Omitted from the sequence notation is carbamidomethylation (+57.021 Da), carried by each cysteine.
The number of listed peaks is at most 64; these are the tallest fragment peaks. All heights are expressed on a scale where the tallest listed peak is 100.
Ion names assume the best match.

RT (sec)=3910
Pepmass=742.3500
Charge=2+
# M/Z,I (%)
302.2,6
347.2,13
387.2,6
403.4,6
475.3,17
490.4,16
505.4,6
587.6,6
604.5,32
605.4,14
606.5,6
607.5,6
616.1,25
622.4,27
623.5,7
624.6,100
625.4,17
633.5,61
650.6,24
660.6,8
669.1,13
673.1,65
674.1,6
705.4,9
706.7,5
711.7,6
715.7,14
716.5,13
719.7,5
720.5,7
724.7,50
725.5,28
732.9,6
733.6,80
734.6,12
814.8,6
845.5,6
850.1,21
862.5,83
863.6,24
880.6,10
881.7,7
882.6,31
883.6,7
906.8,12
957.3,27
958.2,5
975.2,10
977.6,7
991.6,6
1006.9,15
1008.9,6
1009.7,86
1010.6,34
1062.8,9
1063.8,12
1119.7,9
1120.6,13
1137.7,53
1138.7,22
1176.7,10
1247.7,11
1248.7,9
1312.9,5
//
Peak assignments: y2+ +FK[+8.0142] at 302.2, y3+ +T at 403.4, y4+ +S at 490.4, y5+ +N at 604.5, y7+ +EE at 862.5, y8+ +F at 1009.7, y8++ at 505.4, y9+ +Q at 1137.7, y10++ +Q at 633.5, y11++ +A at 669.1, b3+ +FAQ at 347.2, b4+ +Q at 475.3, b5+ +F at 622.4, b7+ +EE at 880.6, y7-NH3+ at 845.5, y8-H2O+ at 991.6, y9-H2O+ at 1119.7, y9-NH3+ at 1120.6, y10-H2O+ at 1247.7, y10-H2O++ at 624.6, b8-NH3+ at 977.6, b5+ iso1 at 623.5, y7+ iso1 at 863.6, y8+ iso1 at 1010.6, y9+ iso1 at 1138.7
Ranked matches:
#1 FAQQFEENSTFK[+8.0142] 0.99
Modified residues: a heavy SILAC label on K12
Elemental formula: C61[13C]6H94N14[15N]2O22
Intensity explained: 52%
Observed mass: 1482.685 Da

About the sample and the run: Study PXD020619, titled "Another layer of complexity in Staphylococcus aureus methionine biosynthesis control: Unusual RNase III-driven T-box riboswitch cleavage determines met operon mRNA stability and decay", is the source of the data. The sample is from Staphylococcus aureus subsp. aureus str. Newman. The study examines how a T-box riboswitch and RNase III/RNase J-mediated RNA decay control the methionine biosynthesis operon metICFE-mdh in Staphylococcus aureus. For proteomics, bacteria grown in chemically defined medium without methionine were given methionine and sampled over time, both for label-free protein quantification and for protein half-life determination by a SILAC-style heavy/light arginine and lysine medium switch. Proteolysis: trypsin. Fragment ions were generated by CID. Fragment masses are of low resolution, good to about 0.5 m/z.